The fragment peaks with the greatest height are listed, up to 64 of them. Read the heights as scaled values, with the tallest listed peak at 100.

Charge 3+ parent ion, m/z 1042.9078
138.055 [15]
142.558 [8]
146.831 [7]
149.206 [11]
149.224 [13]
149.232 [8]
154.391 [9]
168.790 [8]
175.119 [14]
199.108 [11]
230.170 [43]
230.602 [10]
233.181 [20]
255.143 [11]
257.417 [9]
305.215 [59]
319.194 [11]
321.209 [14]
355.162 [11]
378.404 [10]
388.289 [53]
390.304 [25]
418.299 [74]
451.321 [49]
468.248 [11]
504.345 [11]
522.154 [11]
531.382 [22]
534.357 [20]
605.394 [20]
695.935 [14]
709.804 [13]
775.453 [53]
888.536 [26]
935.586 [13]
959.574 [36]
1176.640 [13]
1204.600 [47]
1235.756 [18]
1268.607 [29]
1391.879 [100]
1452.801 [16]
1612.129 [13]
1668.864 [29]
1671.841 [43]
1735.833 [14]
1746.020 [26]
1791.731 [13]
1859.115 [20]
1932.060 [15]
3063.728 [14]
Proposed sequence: [TMTpro]-LIEDLAK[TMTpro]PGAELPEEDEAM[Oxidation]K[TMTpro], strong
PTMs: a TMTpro tag on the N-terminus, a TMTpro tag on K7, oxidation on M19 and a TMTpro tag on K20 | Formula: C119[13C]21H231N25[15N]6O45S | Explained intensity: 61% | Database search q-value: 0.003 | Source protein: Ryanodine receptor 2 (Ryr2, E9Q401) | Protein positions: 3639-3658 | Species: Mus musculus | Precursor neutral mass: 3125.702 Da | Residues whose order the peaks leave open: E3-D4, P8-E11, P13-M19
Peak labels: 1391.879 = b7+, 418.299 = b1+, 305.215 = cleaved tag, 775.453 = b4+, 451.321 = y1+, 1204.600 = y8-CH4SO+, 1671.841 = y13-CH4SO+, 959.574 = b6+, 1268.607 = y8+, 888.536 = b5+, 1746.020 = b11+, 390.304 = a1+, 531.382 = b2+, 605.394 = y3-CH4SO+, 1859.115 = b12+, 534.357 = y2-CH4SO+, 1735.833 = y13+, 1176.640 = y16++, 468.248 = PGAEL internal, 504.345 = AK[TMTpro] internal, 355.162 = PGAE internal

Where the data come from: The biological material was derived from Mus musculus. Tissue pulverised in liquid nitrogen; whole-tissue lysate in Laemmli buffer or low-soluble fraction after SDS/water washes; S-Trap trypsin digestion, TMT16plex labelling, high-pH RP fractionation; nano-LC C18 on Orbitrap Fusion Lumos, positive DDA. The sample: strain: C57BL/6J; genotype: wild type; mixed in run: ages 6, 15, 24 and 30 months. Proteolysis was carried out with trypsin. Instrument: Orbitrap Fusion Lumos.